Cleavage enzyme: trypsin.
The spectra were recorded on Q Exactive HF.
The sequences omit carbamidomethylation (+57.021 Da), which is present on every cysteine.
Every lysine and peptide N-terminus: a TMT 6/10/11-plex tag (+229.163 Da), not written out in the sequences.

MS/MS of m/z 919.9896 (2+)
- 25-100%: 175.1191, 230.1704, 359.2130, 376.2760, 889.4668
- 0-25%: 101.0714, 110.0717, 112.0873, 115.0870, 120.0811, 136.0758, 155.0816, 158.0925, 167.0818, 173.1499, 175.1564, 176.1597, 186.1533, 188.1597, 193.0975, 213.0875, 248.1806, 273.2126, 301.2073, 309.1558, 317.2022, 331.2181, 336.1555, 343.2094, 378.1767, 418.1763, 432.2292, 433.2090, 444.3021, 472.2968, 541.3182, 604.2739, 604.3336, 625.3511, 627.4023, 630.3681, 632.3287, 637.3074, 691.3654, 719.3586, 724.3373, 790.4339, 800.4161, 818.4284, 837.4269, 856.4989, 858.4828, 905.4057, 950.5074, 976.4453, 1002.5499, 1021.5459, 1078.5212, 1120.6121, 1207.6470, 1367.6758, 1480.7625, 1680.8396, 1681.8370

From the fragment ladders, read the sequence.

Precursor m/z 919.9896, charge 2+, neutral mass 1837.965 Da.

y series, reading in from the C-terminus, initial value water plus a proton (19.018):
y1 175.1191: +156.1013 = R
y 637.3074: +462.1883 = residues not identified by this step
y 724.3373: +87.0299 = S
y 837.4269: +113.0896 = L/I
y 950.5074: +113.0805 = L/I
y 1021.5459: +71.0385 = A
y 1120.6121: +99.0662 = V
y 1207.6470: +87.0349 = S
y 1367.6758: +160.0288 = C(+57.02)
y 1480.7625: +113.0867 = L/I
Step from the last y ion to MH+: 358.21 = E with the terminal +229.16

b ladder (N-terminus first), start = proton (1.007):
b1 359.2130: +358.2057 = E with the terminal +229.16
b2 472.2968: +113.0838 = L/I
b3 632.3287: +160.0319 = C(+57.02)
b4 719.3586: +87.0299 = S
b5 818.4284: +99.0698 = V
b6 889.4668: +71.0384 = A
b7 1002.5499: +113.0831 = L/I

What the steps support is ELCSVALLS[462.1883]R; they leave the rest open. L is written for L/I.

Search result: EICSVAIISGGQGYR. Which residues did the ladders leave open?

Gap 462.1883 -> GGQGY (462.186)
Whole peptide: calculated 1837.956 Da, measured 1837.965.

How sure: 99%
Annotated peaks:
101.0714  imm Q
112.0873  imm R-NH3
136.0758  imm Y
158.0925  y1-NH3
175.1191  y1
230.1704  intact tag
331.2181  a1
359.2130  b1
378.1767  y3-NH3
418.1763  CSVA internal
444.3021  a2
472.2968  b2
632.3287  b3
637.3074  y6
691.3654  a4
719.3586  b4
724.3373  y7
790.4339  a5
800.4161  b5-H2O
818.4284  b5
837.4269  y8
889.4668  b6
950.5074  y9
1002.5499  b7
1021.5459  y10
1120.6121  y11
1207.6470  y12
1367.6758  y13
1480.7625  y14